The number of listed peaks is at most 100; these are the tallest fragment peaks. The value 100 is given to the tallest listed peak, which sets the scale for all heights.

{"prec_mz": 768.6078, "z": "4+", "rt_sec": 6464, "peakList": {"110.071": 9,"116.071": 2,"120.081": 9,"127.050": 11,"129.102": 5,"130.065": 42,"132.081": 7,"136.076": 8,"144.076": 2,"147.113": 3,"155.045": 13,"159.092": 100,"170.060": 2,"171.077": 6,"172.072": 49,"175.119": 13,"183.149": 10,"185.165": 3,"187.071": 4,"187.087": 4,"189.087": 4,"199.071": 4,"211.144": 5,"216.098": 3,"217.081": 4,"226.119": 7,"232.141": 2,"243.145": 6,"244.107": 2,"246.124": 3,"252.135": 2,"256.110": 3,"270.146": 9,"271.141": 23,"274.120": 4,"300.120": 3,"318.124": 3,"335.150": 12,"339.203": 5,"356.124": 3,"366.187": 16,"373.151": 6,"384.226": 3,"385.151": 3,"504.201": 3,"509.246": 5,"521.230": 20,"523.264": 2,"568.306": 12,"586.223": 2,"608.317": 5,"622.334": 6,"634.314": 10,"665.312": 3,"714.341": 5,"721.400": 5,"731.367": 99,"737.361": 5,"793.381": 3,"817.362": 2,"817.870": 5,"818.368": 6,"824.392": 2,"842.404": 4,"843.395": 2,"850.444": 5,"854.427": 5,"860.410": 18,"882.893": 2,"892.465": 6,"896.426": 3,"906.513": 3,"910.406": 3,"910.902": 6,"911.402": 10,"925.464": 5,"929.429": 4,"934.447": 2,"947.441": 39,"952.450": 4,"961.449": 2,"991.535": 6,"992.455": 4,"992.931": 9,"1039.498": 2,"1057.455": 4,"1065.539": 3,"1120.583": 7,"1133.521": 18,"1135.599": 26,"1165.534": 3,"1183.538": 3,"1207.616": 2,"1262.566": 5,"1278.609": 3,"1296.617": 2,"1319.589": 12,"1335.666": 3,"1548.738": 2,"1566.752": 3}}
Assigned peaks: y1 at 175.119 | y2 at 335.150 | y3 at 521.230 | y4 at 634.314 | y5 at 731.367 | y5^2+ at 366.187 | y6 at 860.410 | y7 at 947.441 | y8 at 1133.521 | y9 at 1262.566 | y10 at 1319.589 | b2 at 172.072 | b3 at 271.141 | b4 at 384.226 | b9 at 892.465 | b10 at 991.535 | b11 at 1120.583 | b12 at 1207.616 | b13 at 1335.666 | b16 at 1566.752 | y2-NH3 at 318.124 | y3-NH3 at 504.201 | y5-NH3 at 714.341 | y6-H2O at 842.404 | y7-H2O at 929.429 | b2-NH3 at 155.045 | b16-H2O at 1548.738 | b18-H2O^2+ at 896.426 | a2 at 144.076 | a3 at 243.145 | internal PL-CO at 183.149 | internal GE at 187.071 | internal ES-CO at 189.087 | internal ES-H2O at 199.071 | internal PL at 211.144 | internal NT at 216.098 | internal ES at 217.081 | internal WG at 244.107 | internal SW-CO at 246.124 | internal SW-H2O at 256.110 | internal SW at 274.120 | internal WGE at 373.151 | immonium H at 110.071 | immonium W at 159.092
Top candidate: GNVLGNTHVVESQSGSWGEWSEPLWC(cam)R
Match confidence: 99%
Close rivals: n/a
Mods: carbamidomethylation on C26
Mass error: +1.0 ppm
Bonds covered: 19 of 26
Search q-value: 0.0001
From protein: Vitelline membrane outer layer protein 1 homolog (VMO1, Q7Z5L0)
Location: 89-115
Taxon: Homo sapiens
Precursor neutral mass: 3070.402 Da

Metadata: Sample from Homo sapiens. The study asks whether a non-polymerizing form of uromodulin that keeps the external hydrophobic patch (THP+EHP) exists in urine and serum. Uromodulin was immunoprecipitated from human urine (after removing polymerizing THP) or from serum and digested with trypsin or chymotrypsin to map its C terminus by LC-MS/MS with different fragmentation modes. Sample conditions: material: urine; method: Orbitrap Exploris 480, FAIMS 3 compensation voltages, 180 min gradient. Protein digestion was performed with trypsin. The peptide ions were fragmented by HCD.